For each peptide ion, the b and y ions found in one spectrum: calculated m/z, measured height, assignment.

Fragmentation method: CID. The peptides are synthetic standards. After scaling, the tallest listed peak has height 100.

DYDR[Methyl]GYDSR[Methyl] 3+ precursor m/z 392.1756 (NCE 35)
189.135 2 y1
196.100 2 y3++
276.167 28 y2
277.632 5 y4++
279.098 15 b2
282.624 2 b4++
311.135 1 b5++
448.715 100 y7++
530.246 4 y8++
611.278 1 y5
621.263 6 b5

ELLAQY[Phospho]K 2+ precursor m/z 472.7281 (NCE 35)
147.113 1 y1
243.134 13 b2
351.665 60 y5++
356.218 7 b3
390.142 33 y2
408.207 2 y6++
427.255 4 b4
518.201 90 y3
555.314 2 b5
589.238 100 y4
702.322 33 y5

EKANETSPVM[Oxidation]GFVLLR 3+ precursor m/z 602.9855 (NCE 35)
175.119 2 y1
288.203 9 y2
324.216 2 y5++
329.182 1 b3
352.726 2 y6++
380.677 1 b7++
401.287 20 y3
426.244 27 y7++
429.204 5 b8++
443.225 4 b4
475.778 2 y8++
478.738 10 b9++
500.355 30 y4
524.305 100 y9++
552.255 25 b10++
567.821 37 y10++
572.267 20 b5
580.766 22 b11++
618.344 10 y11++
647.424 13 y5
654.300 12 b12++
673.315 8 b6
682.866 5 y12++
703.835 5 b13++
704.445 70 y6
739.887 3 y13++
760.347 31 b7
775.406 8 y14++
816.919 3 b15++
839.453 3 y15++
851.481 42 y7
950.549 2 y8
956.468 13 b9
1047.602 3 y9

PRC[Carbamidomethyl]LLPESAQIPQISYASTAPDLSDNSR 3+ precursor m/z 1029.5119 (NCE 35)
376.194 1 y3
491.221 2 y4
512.766 3 b9++
576.795 9 b10++
578.253 8 y5
633.337 12 b11++
640.360 7 b5
681.864 1 b12++
691.337 4 y6
742.337 1 y14++
745.893 6 b13++
798.879 1 y15++
802.435 16 b14++
806.364 3 y7
845.951 6 b15++
866.455 2 b7
903.417 100 y8
911.434 37 y17++
927.483 18 b16++
953.487 3 b8
963.001 47 b17++
967.976 6 y18++
974.454 30 y9
1006.517 17 b18++
1057.041 20 b19++
1067.524 1 y20++
1075.501 22 y10
1092.560 93 b20++
1152.583 7 b10
1162.533 23 y11
1198.599 3 b22++
1224.088 4 y23++
1233.571 13 y12
1255.141 12 b23++
1265.667 29 b11
1298.657 6 b24++
1356.171 3 b25++
1396.634 6 y13
1413.192 3 b26++
1456.708 2 b27++
1483.666 7 y14
1596.750 1 y15
1821.861 9 y17

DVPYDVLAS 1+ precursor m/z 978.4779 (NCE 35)
475.219 4 b4
590.246 3 b5
689.314 23 b6
764.383 48 y7
802.398 41 b7
873.435 100 b8

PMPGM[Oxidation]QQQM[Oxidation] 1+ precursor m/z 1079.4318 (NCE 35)
658.269 3 b6
697.264 1 y5
786.327 7 b7
851.339 100 y7
914.386 14 b8
982.379 2 y8

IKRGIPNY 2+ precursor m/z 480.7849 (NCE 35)
182.081 46 y1
242.186 1 b2
296.124 8 y2
333.227 6 b6++
360.195 1 y6++
390.248 86 b7++
393.177 72 y3
398.287 6 b3
424.243 7 y7++
455.309 2 b4
568.393 100 b5
665.446 10 b6
719.383 8 y6
779.489 10 b7
847.478 3 y7

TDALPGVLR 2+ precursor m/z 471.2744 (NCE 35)
217.082 10 b2
271.176 2 y5++
288.119 26 b3
401.203 45 b4
444.293 2 y4
541.346 100 y5
654.346 10 b7
725.467 20 y7

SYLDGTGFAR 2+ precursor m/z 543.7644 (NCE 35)
175.119 2 y1
246.156 7 y2
251.103 58 b2
364.187 26 b3
393.224 8 y3
418.717 24 y8++
450.246 29 y4
479.214 44 b4
500.248 5 y9++
551.294 9 y5
608.315 41 y6
637.283 10 b6
694.304 3 b7
723.342 78 y7
836.426 100 y8
841.373 4 b8
912.410 2 b9

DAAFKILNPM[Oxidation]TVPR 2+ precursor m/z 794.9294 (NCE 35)
258.108 12 b3
272.172 15 y2
371.240 9 y3
380.224 1 b7++
405.177 19 b4
437.245 9 b8++
472.288 5 y4
485.771 5 b9++
533.272 9 b5
559.289 5 b10++
592.845 22 y10++
609.813 3 b11++
619.323 8 y5
646.356 54 b6
659.347 4 b12++
666.379 18 y11++
701.897 23 y12++
707.874 11 b13++
716.376 61 y6
737.416 57 y13++
759.440 55 b7
830.419 59 y7
873.483 24 b8
943.503 100 y8
970.536 3 b9
1056.587 69 y9
1117.571 4 b10
1184.682 20 y10
1218.619 4 b11
1317.687 18 b12
1331.750 3 y11
1414.740 5 b13